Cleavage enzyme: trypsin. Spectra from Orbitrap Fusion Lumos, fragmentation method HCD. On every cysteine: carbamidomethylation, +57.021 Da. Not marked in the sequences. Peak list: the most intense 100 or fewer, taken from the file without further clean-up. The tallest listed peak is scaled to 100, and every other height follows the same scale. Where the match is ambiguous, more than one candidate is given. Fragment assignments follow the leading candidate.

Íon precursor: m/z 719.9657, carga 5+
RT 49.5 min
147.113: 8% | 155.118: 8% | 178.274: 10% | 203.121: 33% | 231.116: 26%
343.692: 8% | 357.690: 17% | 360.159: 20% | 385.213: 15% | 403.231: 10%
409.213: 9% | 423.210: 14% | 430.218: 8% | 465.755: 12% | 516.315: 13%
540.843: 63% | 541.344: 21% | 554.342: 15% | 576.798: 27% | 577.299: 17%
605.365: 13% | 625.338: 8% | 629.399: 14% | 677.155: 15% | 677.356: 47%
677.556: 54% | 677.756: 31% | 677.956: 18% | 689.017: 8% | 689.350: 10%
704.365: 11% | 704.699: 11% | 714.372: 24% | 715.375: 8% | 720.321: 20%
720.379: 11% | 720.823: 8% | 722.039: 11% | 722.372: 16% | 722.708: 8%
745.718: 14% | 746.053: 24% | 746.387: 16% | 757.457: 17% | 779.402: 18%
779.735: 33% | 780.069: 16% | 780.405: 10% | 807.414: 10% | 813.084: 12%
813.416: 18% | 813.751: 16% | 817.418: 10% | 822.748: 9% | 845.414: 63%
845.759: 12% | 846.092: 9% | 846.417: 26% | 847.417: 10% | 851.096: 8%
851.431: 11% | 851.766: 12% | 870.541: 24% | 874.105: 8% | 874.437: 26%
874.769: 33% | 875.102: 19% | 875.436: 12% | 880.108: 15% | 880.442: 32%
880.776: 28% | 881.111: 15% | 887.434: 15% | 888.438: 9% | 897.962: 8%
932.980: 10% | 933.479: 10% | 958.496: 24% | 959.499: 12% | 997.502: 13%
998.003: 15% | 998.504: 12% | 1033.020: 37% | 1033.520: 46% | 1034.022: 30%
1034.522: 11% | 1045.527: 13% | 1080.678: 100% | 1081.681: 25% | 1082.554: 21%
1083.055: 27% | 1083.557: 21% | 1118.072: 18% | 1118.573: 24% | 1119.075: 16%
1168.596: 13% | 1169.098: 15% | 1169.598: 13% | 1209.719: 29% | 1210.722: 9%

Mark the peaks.
y1 +K	147.113
y5	625.338
y7 +FD	887.434
y9++ +HK	576.798
y15++	932.980
y16++ +E	997.502
y17++ +A	1033.020
y17+++	689.017
y18++ +V	1082.554
y18+++	722.039
y19++ +A	1118.072
y19+++	745.718
y20++ +T	1168.596
y20+++	779.402
y21+++ +T	813.084
y22+++ +N	851.096
y23+++ +S	880.108
b5	554.342
b6 +C	714.372
b6++	357.690
b7 +M	845.414
b7++	423.210
b8 +L	958.496
b9 +S	1045.527
a7	817.418
y9++ iso1	577.299
y17+++ iso1	689.350
b6 iso1	715.375
y18+++ iso1	722.372
y18+++ iso2	722.708
y19+++ iso1	746.053
y19+++ iso2	746.387
y20+++ iso1	779.735
y20+++ iso2	780.069
y20+++ iso3	780.405
y21+++ iso1	813.416
y21+++ iso2	813.751
b7 iso1	846.417
b7 iso2	847.417
y22+++ iso1	851.431
y22+++ iso2	851.766
y23+++ iso1	880.442
y23+++ iso2	880.776
y23+++ iso3	881.111
y7 iso1	888.438
y15++ iso1	933.479
b8 iso1	959.499
y16++ iso1	998.003
y16++ iso2	998.504
y17++ iso1	1033.520
y17++ iso2	1034.022
y17++ iso3	1034.522
y18++ iso1	1083.055
y18++ iso2	1083.557
y19++ iso1	1118.573
y19++ iso2	1119.075
y20++ iso1	1169.098
y20++ iso2	1169.598

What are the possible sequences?
1. VQRAVCMLSNTTAVAEAWARLDHKFDLMYAK, 99%
Apparently also in the isolation window: VMEPILQILQQK [z=2] - b2 231.116, b3 360.159, y3 403.231, y4 516.315, y5 629.399, y6 757.457, y7 870.541, y9 1080.678, y10 1209.719